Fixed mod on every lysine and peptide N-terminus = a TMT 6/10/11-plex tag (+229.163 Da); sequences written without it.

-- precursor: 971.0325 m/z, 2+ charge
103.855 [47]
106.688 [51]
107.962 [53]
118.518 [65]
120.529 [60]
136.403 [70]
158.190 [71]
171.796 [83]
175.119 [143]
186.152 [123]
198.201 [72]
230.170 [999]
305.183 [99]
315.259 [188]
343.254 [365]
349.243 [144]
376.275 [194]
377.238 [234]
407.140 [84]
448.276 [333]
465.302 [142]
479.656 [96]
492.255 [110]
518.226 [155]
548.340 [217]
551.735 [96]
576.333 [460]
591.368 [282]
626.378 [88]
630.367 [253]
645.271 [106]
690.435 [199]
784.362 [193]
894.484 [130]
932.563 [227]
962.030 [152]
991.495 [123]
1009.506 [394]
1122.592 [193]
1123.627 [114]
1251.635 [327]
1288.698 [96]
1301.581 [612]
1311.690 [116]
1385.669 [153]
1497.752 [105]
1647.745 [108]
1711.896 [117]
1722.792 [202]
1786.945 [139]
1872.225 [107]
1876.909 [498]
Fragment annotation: y_1 = 376.275; y_3 = 591.368; y_4 = 690.435; y_6 = 932.563; y_9 = 1311.690; y_11 = 1497.752; b_1 = 343.254; b_4 = 630.367; b_6 = 894.484; b_7 = 1009.506; b_8 = 1122.592; b_9 = 1251.635; b_7-H2O = 991.495; a_1 = 315.259; p-H2O++ = 962.030; whole tag = 230.170
Interpretation: LTGEYTDLEVSQK [very high, 99%]
Mods: only the fixed ones
Molecular formula: C80[13C]8H143N17[15N]2O29
Theoretical neutral mass: 1940.0508 Da
Error: -0.2 ppm
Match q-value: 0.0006
Source protein: Reticulon (RTN4, A0A8C0T863)
Location: 891-903
Organism: Canis lupus
Precursor neutral mass: 1940.050 Da
Order taken from the database: G3-E4, Y5-T6, S11-Q12

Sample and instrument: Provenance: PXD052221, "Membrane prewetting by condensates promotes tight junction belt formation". The sample under study is from Canis lupus familiaris. The proteins underwent trypsin digestion. Recorded on Orbitrap Fusion Lumos.